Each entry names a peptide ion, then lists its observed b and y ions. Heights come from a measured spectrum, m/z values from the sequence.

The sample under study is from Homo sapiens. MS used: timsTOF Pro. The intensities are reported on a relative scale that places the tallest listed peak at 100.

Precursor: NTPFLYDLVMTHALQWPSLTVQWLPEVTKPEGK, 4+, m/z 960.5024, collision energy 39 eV
430.230 32 y4
492.772 100 y9²⁺
558.325 70 y5
573.303 9 b5
736.366 23 b6
872.940 84 b15²⁺
984.536 46 y9
1048.065 81 y18²⁺

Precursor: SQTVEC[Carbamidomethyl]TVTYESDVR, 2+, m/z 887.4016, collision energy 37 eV
389.214 80 y3
416.214 96 b4
605.289 100 y5
1069.516 50 y9
1358.589 13 y11

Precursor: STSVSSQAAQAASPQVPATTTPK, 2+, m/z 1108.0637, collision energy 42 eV
345.213 80 y3
446.261 57 y4
462.219 84 b5
677.310 50 b7
715.398 74 y7
748.347 70 b8
814.467 62 y8
819.384 100 b9
942.525 52 y9
947.443 90 b10
1018.480 88 b11
1039.578 25 y10
1089.517 50 b12
1126.610 35 y11
1176.549 9 b13
1197.647 100 y12
1268.684 74 y13
1396.743 44 y14
1467.780 39 y15
1500.729 48 b16

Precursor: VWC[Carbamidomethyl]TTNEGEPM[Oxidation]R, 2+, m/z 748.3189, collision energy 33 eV
286.155 71 b2
419.207 68 y3
446.186 100 b3
605.271 57 y5
734.314 48 y6
762.324 39 b6
848.357 48 y7
949.404 44 y8
1050.452 21 y9
1077.431 37 b9
1210.483 8 y10

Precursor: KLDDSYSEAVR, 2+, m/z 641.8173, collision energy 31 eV
345.224 66 y3
357.213 26 b3
472.240 86 b4
559.272 31 b5
561.299 36 y5
722.336 55 b6
724.362 28 y6
811.394 18 y7
1009.447 23 b9
1041.448 100 y9
1108.516 51 b10
1154.532 14 y10